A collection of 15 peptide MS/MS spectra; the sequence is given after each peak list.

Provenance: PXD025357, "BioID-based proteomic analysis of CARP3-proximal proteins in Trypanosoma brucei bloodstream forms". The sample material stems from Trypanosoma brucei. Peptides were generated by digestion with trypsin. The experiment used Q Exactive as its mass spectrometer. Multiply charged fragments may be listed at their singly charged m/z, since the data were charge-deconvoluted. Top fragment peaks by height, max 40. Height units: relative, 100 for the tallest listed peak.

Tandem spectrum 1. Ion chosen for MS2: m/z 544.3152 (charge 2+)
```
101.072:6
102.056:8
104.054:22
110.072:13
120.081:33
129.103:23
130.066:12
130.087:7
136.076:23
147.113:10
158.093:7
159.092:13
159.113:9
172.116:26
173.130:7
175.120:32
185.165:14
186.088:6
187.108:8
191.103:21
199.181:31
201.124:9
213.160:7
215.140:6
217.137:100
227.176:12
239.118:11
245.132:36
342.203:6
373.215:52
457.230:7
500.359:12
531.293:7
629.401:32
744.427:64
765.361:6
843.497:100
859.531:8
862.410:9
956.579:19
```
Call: MLVDELVLR
ID confidence: 99%
Matched peaks:
* 102.056 = E immonium
* 104.054 = M immonium
* 158.093 = y1-17
* 175.120 = y1
* 185.165 = LV-28 internal
* 213.160 = LV internal
* 217.137 = a2
* 245.132 = b2
* 342.203 = ELV internal
* 457.230 = LVDE internal
* 500.359 = y4
* 629.401 = y5
* 744.427 = y6
* 843.497 = y7
* 956.579 = y8

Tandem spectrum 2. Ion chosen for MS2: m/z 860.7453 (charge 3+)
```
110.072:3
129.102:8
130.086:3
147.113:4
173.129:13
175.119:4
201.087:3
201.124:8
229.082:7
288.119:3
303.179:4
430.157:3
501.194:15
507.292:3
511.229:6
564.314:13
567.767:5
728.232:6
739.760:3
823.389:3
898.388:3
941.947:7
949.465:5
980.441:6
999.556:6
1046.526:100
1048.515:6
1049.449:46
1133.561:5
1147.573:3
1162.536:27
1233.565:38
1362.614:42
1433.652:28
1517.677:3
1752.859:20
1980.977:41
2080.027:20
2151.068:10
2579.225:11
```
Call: (ac)-ADSNAVVEHREESDVNIQLEQR
ID confidence: 90%
Matched peaks:
* 110.072 = H immonium
* 175.119 = y1
* 201.087 = a2
* 229.082 = b2
* 288.119 = a3
* 303.179 = y2
* 430.157 = b4
* 501.194 = b5
* 999.556 = y8
* 1233.565 = b11-17
* 1752.859 = y14
* 1980.977 = y16
* 2080.027 = y17
* 2151.068 = y18

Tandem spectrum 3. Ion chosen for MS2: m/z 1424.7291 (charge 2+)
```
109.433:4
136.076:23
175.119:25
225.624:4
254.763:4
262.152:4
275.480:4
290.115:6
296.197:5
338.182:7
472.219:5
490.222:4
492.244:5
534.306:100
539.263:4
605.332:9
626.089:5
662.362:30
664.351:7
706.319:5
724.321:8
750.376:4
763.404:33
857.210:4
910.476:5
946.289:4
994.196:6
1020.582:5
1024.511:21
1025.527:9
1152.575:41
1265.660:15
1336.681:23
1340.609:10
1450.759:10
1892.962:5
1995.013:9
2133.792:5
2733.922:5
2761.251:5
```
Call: LYGSYASITGGDTLLALQNFTGAPVYR
ID confidence: 90%
Matched peaks:
* 136.076 = Y immonium
* 175.119 = y1
* 338.182 = y2
* 534.306 = y4
* 605.332 = y5
* 662.362 = y6
* 724.321 = b7-18
* 763.404 = y7
* 910.476 = y8
* 1024.511 = y9
* 1152.575 = y10
* 1265.660 = y11
* 1336.681 = y12
* 1892.962 = y18

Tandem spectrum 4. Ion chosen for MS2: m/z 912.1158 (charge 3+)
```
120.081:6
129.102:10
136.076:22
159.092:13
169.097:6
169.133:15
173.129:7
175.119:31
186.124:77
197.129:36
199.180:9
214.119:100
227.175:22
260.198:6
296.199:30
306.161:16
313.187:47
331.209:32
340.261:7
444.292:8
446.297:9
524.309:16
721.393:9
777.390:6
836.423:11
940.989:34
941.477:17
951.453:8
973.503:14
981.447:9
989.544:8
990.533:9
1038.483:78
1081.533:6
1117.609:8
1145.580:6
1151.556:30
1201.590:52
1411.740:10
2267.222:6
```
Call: NVVPVVLDAGTDNAAM(ox)LSDDNYIGVR
ID confidence: 90%
Matched peaks:
* 136.076 = Y immonium
* 169.133 = VP-28 internal
* 175.119 = y1
* 186.124 = a2
* 197.129 = VP internal
* 214.119 = b2
* 296.199 = VVP internal
* 313.187 = b3
* 331.209 = y3
* 444.292 = y4
* 524.309 = PVVLD internal
* 721.393 = y6
* 836.423 = y7
* 951.453 = y8
* 1038.483 = y9
* 1151.556 = y10

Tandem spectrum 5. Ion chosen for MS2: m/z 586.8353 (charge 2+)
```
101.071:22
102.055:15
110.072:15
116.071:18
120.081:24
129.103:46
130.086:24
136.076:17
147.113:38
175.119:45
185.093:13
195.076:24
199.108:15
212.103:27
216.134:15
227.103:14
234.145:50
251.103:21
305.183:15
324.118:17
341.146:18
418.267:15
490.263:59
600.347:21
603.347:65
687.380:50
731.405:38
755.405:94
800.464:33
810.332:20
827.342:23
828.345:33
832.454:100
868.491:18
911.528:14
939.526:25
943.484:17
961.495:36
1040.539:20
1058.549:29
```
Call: RIEAAVDIASK
ID confidence: 90%
Matched peaks:
* 102.055 = E immonium
* 129.103 = y1-18
* 130.086 = y1-17
* 147.113 = y1
* 216.134 = y2-18
* 234.145 = y2
* 305.183 = y3
* 418.267 = y4
* 755.405 = b7
* 868.491 = b8
* 911.528 = a9
* 939.526 = b9

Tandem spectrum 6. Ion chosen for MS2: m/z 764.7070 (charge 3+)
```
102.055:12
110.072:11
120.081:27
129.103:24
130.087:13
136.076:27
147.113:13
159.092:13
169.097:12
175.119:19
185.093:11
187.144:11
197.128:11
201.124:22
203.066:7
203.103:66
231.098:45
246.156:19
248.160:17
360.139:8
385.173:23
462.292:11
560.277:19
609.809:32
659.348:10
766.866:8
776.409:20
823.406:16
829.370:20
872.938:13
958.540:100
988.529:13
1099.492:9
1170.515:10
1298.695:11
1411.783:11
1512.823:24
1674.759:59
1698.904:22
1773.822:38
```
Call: TEESM(ox)WTIEDGHTVVVTLTK
ID confidence: 90%
Matched peaks:
* 102.055 = E immonium
* 110.072 = H immonium
* 129.103 = y1-18
* 130.087 = y1-17
* 147.113 = y1
* 159.092 = W immonium
* 203.103 = a2
* 231.098 = b2
* 248.160 = y2
* 360.139 = b3
* 462.292 = y4
* 1298.695 = y12
* 1411.783 = y13
* 1512.823 = y14
* 1698.904 = y15

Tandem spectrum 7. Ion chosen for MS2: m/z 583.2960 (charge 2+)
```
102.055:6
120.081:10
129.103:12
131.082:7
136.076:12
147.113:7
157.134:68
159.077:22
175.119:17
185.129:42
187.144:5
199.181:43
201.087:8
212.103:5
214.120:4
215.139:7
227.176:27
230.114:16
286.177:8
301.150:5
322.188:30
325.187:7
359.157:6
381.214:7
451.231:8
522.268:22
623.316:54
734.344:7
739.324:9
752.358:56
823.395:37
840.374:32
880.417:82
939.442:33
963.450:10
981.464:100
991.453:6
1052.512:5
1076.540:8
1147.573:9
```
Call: ALTGAETAEFR
ID confidence: 99%
Matched peaks:
* 102.055 = E immonium
* 120.081 = F immonium
* 131.082 = TG-28 internal
* 157.134 = a2
* 159.077 = TG internal
* 175.119 = y1
* 185.129 = b2
* 187.144 = LT-28 internal
* 201.087 = AE internal
* 212.103 = TGA-18 internal
* 215.139 = LT internal
* 230.114 = TGA internal
* 286.177 = b3
* 322.188 = y2
* 325.187 = b4-18
* 359.157 = TGAE internal
* 451.231 = y3
* 522.268 = y4
* 623.316 = y5
* 734.344 = y6-18
* 752.358 = y6
* 823.395 = y7
* 880.417 = y8
* 963.450 = y9-18
* 981.464 = y9
* 1076.540 = y10-18

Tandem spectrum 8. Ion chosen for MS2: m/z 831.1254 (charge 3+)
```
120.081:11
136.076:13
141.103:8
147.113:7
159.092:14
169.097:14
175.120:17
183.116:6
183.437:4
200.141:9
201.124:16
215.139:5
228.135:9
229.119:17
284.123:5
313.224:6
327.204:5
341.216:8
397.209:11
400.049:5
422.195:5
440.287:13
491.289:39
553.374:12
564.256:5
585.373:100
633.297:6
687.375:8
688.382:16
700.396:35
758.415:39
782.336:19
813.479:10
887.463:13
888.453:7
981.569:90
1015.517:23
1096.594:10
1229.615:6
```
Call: LGGIVILDDVGETLDPALDPLLSR
ID confidence: 90%
Matched peaks:
* 141.103 = PA-28 internal
* 169.097 = PA internal
* 175.120 = y1
* 200.141 = a3
* 201.124 = LS internal
* 215.139 = TL internal
* 228.135 = b3
* 229.119 = LD internal
* 284.123 = DPA internal
* 313.224 = a4
* 327.204 = GGIV internal
* 341.216 = b4
* 397.209 = LDPA internal
* 440.287 = b5
* 491.289 = y9^2
* 553.374 = b6
* 585.373 = y5
* 700.396 = y6
* 813.479 = y7
* 981.569 = y9
* 1096.594 = y10

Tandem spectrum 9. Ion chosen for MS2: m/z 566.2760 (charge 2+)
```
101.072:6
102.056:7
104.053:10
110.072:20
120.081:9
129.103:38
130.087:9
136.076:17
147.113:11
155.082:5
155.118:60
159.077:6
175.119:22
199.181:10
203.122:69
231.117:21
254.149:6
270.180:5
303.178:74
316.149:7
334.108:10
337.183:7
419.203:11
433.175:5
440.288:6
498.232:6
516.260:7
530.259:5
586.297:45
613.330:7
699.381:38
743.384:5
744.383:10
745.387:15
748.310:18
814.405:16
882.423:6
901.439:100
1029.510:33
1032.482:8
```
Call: VMSDIAPDQR
ID confidence: 99%
Matched peaks:
* 101.072 = Q immonium
* 104.053 = M immonium
* 175.119 = y1
* 203.122 = a2
* 231.117 = b2
* 303.178 = y2
* 316.149 = SDI internal
* 334.108 = MSD internal
* 433.175 = b4
* 498.232 = y4-17
* 586.297 = y5
* 699.381 = y6
* 814.405 = y7
* 901.439 = y8
* 1032.482 = y9

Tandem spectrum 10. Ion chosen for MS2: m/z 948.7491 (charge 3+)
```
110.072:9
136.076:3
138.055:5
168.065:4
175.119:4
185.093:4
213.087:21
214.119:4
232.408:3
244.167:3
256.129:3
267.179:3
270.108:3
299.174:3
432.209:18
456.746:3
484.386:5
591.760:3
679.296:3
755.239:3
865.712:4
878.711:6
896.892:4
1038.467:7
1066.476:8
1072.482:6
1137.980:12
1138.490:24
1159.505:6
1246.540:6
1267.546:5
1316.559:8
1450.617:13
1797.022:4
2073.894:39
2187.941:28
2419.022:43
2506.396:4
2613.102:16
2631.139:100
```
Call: GGVPDGSSGGPGGAGFHGFSSGGGTYNFSNR
ID confidence: 90%
Matched peaks:
* 110.072 = H immonium
* 136.076 = Y immonium
* 175.119 = y1
* 185.093 = PD-28 internal
* 213.087 = PD internal
* 214.119 = b3
* 270.108 = PDG internal
* 1072.482 = y10
* 1137.980 = y24^2
* 1138.490 = y24^2+i
* 1159.505 = y11
* 1246.540 = y12
* 1267.546 = y27^2
* 1450.617 = y14
* 2073.894 = y21
* 2187.941 = y23
* 2419.022 = y26
* 2613.102 = y28-18
* 2631.139 = y28

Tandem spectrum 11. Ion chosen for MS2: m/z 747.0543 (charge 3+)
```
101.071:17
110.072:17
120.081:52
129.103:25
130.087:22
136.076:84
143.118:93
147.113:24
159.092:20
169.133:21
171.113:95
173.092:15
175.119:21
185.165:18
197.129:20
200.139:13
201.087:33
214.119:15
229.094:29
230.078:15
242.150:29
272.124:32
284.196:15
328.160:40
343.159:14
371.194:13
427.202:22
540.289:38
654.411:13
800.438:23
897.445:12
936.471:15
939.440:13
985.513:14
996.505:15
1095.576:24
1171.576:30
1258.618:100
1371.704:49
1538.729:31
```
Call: AVAEAVNNVISGENAFILHDR
ID confidence: 99%
Matched peaks:
* 110.072 = H immonium
* 120.081 = F immonium
* 143.118 = a2
* 171.113 = b2
* 173.092 = AE-28 internal
* 175.119 = y1
* 201.087 = AE internal
* 214.119 = VN internal
* 229.094 = NN internal
* 242.150 = b3
* 272.124 = AEA internal
* 328.160 = VNN internal
* 371.194 = b4
* 427.202 = y3
* 540.289 = y4
* 800.438 = y6
* 985.513 = y8
* 1171.576 = y10
* 1258.618 = y11
* 1371.704 = y12

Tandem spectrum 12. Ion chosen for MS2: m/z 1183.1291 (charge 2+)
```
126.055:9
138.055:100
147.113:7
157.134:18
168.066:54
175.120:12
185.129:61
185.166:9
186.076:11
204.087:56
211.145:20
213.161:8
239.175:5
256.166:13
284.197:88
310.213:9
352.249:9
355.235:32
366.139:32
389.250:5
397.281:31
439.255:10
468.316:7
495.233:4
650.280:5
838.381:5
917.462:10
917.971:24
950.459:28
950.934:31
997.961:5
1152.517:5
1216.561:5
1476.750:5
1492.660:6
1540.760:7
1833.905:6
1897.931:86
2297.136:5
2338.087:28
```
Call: AIVIAPGGFGTM(ox)DEVFELLTLR
ID confidence: 90%
Matched peaks:
* 157.134 = a2
* 175.120 = y1
* 185.129 = b2
* 284.197 = b3
* 389.250 = y3
* 397.281 = b4
* 468.316 = b5
* 1897.931 = y17

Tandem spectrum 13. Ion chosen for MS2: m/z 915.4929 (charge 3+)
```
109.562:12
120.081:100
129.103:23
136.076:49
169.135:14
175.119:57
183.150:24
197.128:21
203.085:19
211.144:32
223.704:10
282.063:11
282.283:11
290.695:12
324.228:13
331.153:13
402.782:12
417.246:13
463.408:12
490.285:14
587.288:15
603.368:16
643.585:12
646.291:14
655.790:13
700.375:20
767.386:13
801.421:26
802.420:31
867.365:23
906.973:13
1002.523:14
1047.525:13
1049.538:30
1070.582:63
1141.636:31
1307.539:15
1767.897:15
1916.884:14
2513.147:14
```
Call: MALSTLSDSQVFPLIAGVITLNSPNR
ID confidence: 90%
Matched peaks:
* 120.081 = F immonium
* 175.119 = y1
* 203.085 = b2
* 324.228 = PLI internal
* 587.288 = y5
* 700.375 = y6
* 801.421 = y7
* 1141.636 = y11

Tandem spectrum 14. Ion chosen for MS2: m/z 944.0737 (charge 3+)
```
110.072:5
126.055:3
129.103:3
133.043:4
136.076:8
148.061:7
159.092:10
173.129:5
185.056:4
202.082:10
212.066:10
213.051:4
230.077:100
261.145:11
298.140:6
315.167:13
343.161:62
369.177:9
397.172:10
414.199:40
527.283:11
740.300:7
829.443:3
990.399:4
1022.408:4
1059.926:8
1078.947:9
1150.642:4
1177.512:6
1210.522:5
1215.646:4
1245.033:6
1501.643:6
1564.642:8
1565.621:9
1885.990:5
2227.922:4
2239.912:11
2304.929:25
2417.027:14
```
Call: DNLALWTEDAHPEGRDDGTAM(ox)EELE
ID confidence: 90%
Matched peaks:
* 110.072 = H immonium
* 148.061 = y1
* 159.092 = W immonium
* 202.082 = a2
* 212.066 = b2-18
* 213.051 = b2-17
* 230.077 = b2
* 261.145 = y2
* 315.167 = a3
* 343.161 = b3
* 397.172 = b4-17
* 414.199 = b4
* 527.283 = b5
* 1564.642 = y14
* 2417.027 = y21

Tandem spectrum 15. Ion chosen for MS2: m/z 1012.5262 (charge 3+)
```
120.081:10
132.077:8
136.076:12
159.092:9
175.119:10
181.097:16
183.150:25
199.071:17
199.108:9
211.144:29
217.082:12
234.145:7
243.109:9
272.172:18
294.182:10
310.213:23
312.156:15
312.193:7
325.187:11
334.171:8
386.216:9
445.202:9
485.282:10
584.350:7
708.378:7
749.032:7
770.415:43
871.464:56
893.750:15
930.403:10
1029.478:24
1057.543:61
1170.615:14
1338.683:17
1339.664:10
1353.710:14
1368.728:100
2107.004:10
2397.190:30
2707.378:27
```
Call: ESIPIVPTVHYSMGGVPTLWTGEVVNPR
ID confidence: 90%
Matched peaks:
* 136.076 = Y immonium
* 159.092 = W immonium
* 175.119 = y1
* 181.097 = PT-18 internal
* 183.150 = IP-28 internal
* 199.071 = b2-18
* 199.108 = PT internal
* 211.144 = IP internal
* 217.082 = b2
* 272.172 = y2
* 294.182 = PTL-18 internal
* 310.213 = PIV internal
* 312.156 = b3-18
* 312.193 = PTL internal
* 386.216 = y3
* 485.282 = y4
* 584.350 = y5
* 770.415 = y7
* 871.464 = y8
* 1057.543 = y9
* 1353.710 = y25^2
* 1368.728 = y12
* 2397.190 = y22